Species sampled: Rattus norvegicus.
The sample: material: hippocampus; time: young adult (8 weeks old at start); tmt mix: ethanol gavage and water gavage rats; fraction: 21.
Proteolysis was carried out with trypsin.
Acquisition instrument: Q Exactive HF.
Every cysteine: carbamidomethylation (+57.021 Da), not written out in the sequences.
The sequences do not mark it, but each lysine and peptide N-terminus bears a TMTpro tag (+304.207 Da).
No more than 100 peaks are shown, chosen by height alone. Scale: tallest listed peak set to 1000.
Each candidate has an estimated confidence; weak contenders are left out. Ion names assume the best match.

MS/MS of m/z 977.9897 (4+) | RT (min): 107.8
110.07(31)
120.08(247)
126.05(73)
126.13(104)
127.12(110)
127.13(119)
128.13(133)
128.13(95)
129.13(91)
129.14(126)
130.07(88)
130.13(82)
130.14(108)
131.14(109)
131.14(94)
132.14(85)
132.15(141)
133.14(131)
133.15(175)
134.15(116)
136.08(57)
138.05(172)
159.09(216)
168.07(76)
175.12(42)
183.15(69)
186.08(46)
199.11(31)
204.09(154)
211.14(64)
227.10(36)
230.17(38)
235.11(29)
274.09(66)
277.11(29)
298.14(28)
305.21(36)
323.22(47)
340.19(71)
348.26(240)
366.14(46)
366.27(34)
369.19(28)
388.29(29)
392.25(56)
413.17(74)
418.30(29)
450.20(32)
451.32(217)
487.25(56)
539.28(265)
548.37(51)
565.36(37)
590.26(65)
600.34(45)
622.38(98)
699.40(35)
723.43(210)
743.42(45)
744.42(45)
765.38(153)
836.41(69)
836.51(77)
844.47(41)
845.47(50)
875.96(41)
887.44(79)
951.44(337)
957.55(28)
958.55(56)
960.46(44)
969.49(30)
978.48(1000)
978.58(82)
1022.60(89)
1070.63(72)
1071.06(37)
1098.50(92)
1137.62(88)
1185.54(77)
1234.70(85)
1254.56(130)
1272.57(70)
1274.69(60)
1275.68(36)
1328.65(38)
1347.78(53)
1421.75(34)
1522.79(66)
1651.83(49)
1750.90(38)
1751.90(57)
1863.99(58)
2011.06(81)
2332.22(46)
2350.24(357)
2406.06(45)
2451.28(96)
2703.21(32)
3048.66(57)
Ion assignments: 451.32 is y(1); 565.36 is y(2); 622.38 is y(3); 723.43 is y(4); 836.51 is y(5); 1022.60 is y(6); 1137.62 is y(7); 1274.69 is y(8); 1421.75 is y(9); 1522.79 is y(10); 1651.83 is y(11); 1750.90 is y(12); 875.96 is y(12)^2+; 1863.99 is y(13); 2011.06 is y(14); 2350.24 is y(17); 2451.28 is y(18); 392.25 is b(1); 539.28 is b(2); 765.38 is b(4); 836.41 is b(5); 951.44 is b(6); 1098.50 is b(7); 1185.54 is b(8); 1272.57 is b(9); 2332.22 is y(17)-H2O; 887.44 is b(6)-CH4SO; 1254.56 is b(9)-H2O; 183.15 is internal PL-CO; 199.11 is internal TP; 211.14 is internal PL; 227.10 is internal PE; 235.11 is internal FS; 298.14 is internal PEA; 340.19 is internal PLE; 413.17 is internal PEAD; 487.25 is internal PLEF; 600.34 is internal PLEFL; 699.40 is internal PLEFLV; 110.07 is H immonium; 120.08 is F immonium; 159.09 is W immonium; 305.21 is intact tag; 126.13 is tag reporter; 127.12 is tag reporter; 127.13 is tag reporter; 128.13 is tag reporter; 128.13 is tag reporter; 129.13 is tag reporter; 129.14 is tag reporter; 130.13 is tag reporter; 130.14 is tag reporter; 131.14 is tag reporter; 131.14 is tag reporter; 132.14 is tag reporter; 132.15 is tag reporter; 133.14 is tag reporter; 133.15 is tag reporter; 134.15 is tag reporter; 1751.90 is y(12) isotope
Assignment: SM(ox)PEADFSSWTPLEFLVETFHDWITGNK
Estimated confidence: 99%
Monoisotopic mass: 3907.9264 Da; Error: +0.8 ppm; Matched intensity: 64%; Protein's organism: Rattus norvegicus; Measured neutral mass: 3907.930 Da; Order taken from the database: P3-E4, P12-E14